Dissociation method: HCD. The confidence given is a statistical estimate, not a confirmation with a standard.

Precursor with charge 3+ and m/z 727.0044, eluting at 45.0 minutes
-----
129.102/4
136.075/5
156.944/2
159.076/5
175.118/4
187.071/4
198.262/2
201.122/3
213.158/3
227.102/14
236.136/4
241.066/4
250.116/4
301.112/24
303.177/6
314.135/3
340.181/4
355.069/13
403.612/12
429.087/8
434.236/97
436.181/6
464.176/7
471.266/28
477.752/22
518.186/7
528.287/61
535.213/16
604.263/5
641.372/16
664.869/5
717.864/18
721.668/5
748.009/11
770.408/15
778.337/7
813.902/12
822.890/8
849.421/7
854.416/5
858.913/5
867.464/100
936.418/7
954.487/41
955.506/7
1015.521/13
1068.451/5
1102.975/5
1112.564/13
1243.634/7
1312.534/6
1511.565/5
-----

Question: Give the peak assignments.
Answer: 136.075 Imm-Y; 159.076 a2; 175.118 y1; 187.071 b2; 227.102 internal PE; 236.136 y4^2; 301.112 b3; 303.177 y2; 314.135 internal SPE; 434.236 y8^2; 436.181 a4; 464.176 b4; 471.266 y4; 477.752 y9^2; 518.186 b5-NH3; 528.287 y5; 535.213 b5; 641.372 y6; 770.408 y7; 813.902 y17-H2O^2; 849.421 y18-H2O^2; 867.464 y8; 954.487 y9; 1112.564 y11; 1312.534 b14

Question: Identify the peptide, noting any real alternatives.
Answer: GENYAGSSGLMSASPELGPAQR
Confidence in the match: almost certain, 99%
Close rivals: none close

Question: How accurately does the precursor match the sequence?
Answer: m/z calculated: 727.0077. Resulting error: -4.5 ppm.

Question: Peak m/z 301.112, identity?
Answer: m/z: 301.112 | Ion: b3 | Description: the first 3 residues (GEN), charge 1+

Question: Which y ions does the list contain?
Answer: y1, y2, y4, y5, y6, y7, y8, y9 and y11.

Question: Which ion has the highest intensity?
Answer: m/z 867.464: y8, the last 8 residues (PELGPAQR), charge 1+.